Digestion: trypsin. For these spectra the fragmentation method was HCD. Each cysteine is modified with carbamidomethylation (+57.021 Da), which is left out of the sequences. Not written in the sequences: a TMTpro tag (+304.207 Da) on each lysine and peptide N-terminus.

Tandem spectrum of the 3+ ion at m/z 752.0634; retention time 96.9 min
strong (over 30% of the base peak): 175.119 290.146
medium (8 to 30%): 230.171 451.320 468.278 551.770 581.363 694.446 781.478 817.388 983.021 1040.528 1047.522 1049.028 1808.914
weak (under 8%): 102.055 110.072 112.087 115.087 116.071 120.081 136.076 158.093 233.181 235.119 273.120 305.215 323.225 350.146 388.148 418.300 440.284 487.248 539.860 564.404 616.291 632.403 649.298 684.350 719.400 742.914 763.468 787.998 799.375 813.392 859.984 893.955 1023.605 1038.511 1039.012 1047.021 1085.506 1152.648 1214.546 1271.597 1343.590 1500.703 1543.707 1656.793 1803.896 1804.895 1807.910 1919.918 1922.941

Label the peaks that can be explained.
* 175.119 = y1 +R
* 290.146 = y2 +D
* 649.298 = y5 +LMD
* 817.388 = y7 +PA
* 487.248 = y8^2+ +R
* 551.770 = y9^2+ +E
* 616.291 = y10^2+ +E
* 893.955 = y15^2+
* 468.278 = b1 +Y
* 581.363 = b2 +L
* 694.446 = b3 +L
* 781.478 = b4 +S
* 1023.605 = b6 +LE
* 1152.648 = b7 +E
* 719.400 = b9^2+ +ER
* 859.984 = b12^2+ +PAL
* 983.021 = b14^2+ +MD
* 1040.528 = b15^2+ +D
* 158.093 = y1-NH3
* 273.120 = y2-NH3
* 388.148 = y3-NH3
* 799.375 = y7-H2O
* 1085.506 = y9-NH3
* 1214.546 = y10-NH3
* 1343.590 = y11-NH3
* 1543.707 = y13-NH3
* 1656.793 = y14-NH3
* 763.468 = b4-H2O
* 440.284 = a1
* 102.055 = imm E
* 112.087 = imm R-NH3
* 136.076 = imm Y
* 305.215 = whole tag

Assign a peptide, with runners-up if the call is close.
YLLSLEEERPALMDDR [99%]

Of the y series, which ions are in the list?
y1, y2, y5, y7, y8, y9, y10 and y15.

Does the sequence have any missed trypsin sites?
No site was missed.

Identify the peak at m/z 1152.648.
The peak at m/z 1152.648 is b7: the first 7 residues (YLLSLEE), charge 1+.